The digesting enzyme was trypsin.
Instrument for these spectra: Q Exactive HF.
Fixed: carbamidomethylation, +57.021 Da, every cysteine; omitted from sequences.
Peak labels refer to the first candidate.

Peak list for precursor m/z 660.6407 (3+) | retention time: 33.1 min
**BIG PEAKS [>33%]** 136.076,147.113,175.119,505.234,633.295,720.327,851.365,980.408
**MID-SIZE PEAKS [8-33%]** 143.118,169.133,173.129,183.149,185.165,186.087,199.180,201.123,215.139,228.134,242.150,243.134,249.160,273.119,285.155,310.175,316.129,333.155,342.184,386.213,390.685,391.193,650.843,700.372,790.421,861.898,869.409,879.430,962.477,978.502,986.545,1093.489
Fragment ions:
m/z 175.119: y1
m/z 186.087: internal NA
m/z 215.139: internal LE-CO
m/z 243.134: internal LE
m/z 273.119: b3
m/z 285.155: internal AGGV
m/z 391.193: y3
m/z 505.234: y4
m/z 633.295: y5
m/z 720.327: y6
m/z 851.365: y7
m/z 869.409: b11-H2O
m/z 980.408: y8
m/z 1093.489: y9
Hits:
1) ASNAGGVSVSGLEMSQNSER [probable]
Elemental formula: C77H130N26O33S
Calculated mass: 1978.9014 Da
Explained intensity: 48%
Bond coverage: 9 of 19
Neutral mass: 1978.900 Da
Residues the ladder does not order: A1-N3, A4-G11, S18-E19